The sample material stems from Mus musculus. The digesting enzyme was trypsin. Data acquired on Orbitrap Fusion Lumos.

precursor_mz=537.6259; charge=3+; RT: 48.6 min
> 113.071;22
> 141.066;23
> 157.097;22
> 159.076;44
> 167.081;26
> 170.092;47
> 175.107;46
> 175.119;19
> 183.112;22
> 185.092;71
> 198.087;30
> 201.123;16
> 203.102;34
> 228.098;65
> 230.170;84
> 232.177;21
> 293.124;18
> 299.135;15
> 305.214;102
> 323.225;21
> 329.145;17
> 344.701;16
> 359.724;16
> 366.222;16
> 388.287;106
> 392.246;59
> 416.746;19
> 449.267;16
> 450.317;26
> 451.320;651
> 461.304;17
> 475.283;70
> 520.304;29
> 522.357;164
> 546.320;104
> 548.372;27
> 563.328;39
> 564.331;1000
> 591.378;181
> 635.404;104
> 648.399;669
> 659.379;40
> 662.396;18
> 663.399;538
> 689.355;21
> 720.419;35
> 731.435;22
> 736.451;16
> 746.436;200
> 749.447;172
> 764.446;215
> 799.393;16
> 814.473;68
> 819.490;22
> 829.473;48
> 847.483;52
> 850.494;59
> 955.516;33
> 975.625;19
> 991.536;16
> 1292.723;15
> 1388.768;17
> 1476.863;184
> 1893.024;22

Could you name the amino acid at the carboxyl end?
Lysine, symbol K.

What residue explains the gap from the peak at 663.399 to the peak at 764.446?
Delta = 101.047; match: threonine (T) (residue mass 101.048).

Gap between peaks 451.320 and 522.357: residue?
The separation is 71.037, consistent with alanine (A) at residue mass 71.037.

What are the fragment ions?
451.320,y(1)+
522.357,y(2)+
689.355,y(3)+
392.246,b(1)+
564.331,b(3)+
663.399,b(4)+
764.446,b(5)+
591.378,y(3)-H3PO4+
648.399,y(4)-H3PO4+
749.447,y(5)-H3PO4+
850.494,y(6)-H3PO4+
475.283,b(2)-H2O+
546.320,b(3)-H2O+
746.436,b(5)-H2O+
847.483,b(6)-H2O+
991.536,b(8)-H3PO4+
635.404,a(4)+
736.451,a(5)+
141.066,internal TG-H2O
159.076,internal TG
175.107,internal TT-CO
183.112,internal VT-H2O
185.092,internal TT-H2O
201.123,internal VT
203.102,internal TT
305.214,cleaved tag

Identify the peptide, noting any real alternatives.
[+304.2071]-STAVTTGS[+79.9663]AK[+304.2071]
Est. probability: 99%